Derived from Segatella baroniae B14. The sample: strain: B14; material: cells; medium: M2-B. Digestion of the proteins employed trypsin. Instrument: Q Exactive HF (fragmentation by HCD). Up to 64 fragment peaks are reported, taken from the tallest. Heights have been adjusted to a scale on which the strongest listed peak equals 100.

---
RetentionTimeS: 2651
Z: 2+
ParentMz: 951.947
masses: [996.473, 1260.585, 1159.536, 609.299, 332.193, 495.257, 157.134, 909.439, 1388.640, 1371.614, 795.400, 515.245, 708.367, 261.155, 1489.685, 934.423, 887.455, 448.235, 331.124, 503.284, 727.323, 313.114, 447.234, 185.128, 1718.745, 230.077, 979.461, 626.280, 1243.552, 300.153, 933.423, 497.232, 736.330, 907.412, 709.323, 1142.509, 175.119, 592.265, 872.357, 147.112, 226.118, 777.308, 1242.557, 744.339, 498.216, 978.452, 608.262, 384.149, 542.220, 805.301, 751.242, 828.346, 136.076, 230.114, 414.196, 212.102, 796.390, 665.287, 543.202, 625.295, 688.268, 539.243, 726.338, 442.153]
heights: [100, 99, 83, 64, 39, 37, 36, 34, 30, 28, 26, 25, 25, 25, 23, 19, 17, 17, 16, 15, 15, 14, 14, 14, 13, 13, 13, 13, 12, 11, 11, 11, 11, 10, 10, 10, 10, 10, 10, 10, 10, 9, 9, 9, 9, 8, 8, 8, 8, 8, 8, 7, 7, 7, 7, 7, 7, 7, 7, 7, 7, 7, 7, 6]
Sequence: AIDNTQTYSNSVNYANK, 99%
Elemental formula: C80H123N23O31 | Calculated monoisotopic mass: 1901.8755 Da | Explained intensity: 77% | Bonds covered: 15 of 16 | Protein: Uncharacterized protein (PBR_0434, D8DUF4) | Protein's organism: Segatella baroniae | Stretches of unproven order: A1-I2
What each peak is: {"imm Y": 136.076, "y1": 147.112, "a2": 157.134, "b2": 185.128, "int TQ-18": 212.102, "int DN": 230.077, "int TQ": 230.114, "y2": 261.155, "b3": 300.153, "int DNT-18": 313.114, "int DNT": 331.124, "y3": 332.193, "b4": 414.196, "y4": 495.257, "b5-18": 497.232, "b5-17": 498.216, "b5": 515.245, "y5-17": 592.265, "y5": 609.299, "b6-18": 625.295, "b6-17": 626.280, "y6": 708.367, "b7-18": 726.338, "b7-17": 727.323, "y7": 795.400, "b8": 907.412, "y8": 909.439, "y9-18": 978.452, "y9": 996.473, "y10-17": 1142.509, "y10": 1159.536, "y11-17": 1243.552, "y11": 1260.585, "y12-17": 1371.614, "y12": 1388.640, "y13": 1489.685, "y15": 1718.745}